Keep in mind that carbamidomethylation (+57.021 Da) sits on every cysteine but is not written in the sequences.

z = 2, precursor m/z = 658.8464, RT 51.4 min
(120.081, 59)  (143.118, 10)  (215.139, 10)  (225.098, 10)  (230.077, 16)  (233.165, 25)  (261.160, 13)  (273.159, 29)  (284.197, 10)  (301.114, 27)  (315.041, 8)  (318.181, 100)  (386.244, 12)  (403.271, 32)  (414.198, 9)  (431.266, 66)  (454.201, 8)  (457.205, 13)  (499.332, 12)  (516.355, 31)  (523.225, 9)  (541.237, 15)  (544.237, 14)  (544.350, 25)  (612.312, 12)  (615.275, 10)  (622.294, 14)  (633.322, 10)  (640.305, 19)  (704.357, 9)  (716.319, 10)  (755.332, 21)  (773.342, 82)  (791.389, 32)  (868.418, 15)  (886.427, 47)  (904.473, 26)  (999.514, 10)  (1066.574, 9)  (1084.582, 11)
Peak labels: 457.205 is y4; 544.237 is y5; 615.275 is y6; 716.319 is y7; 773.342 is y8; 886.427 is y9; 999.514 is y10; 318.181 is b3; 431.266 is b4; 544.350 is b5; 1084.582 is b11; 755.332 is y8-H2O; 868.418 is y9-H2O; 1066.574 is b11-H2O; 143.118 is a2; 403.271 is a4; 516.355 is a5; 225.098 is internal SH; 233.165 is internal LF-CO; 261.160 is internal LF; 284.197 is internal ILG; 120.081 is Imm-F
Possible identities:
1) GLFILGTASHSVD, 99%
Modifications: none | Share of listed intensity explained: 69% | Protein: FAD-dependent oxidoreductase domain-containing protein 2 (FOXRED2, Q8IWF2) | Protein positions: 378-390 | Organism: Homo sapiens | Neutral mass: 1315.678 Da | Residues the ladder does not order: G1-F3, H10-S11, V12-D13

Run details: The specimen is from Homo sapiens. Fragmentation was carried out by HCD.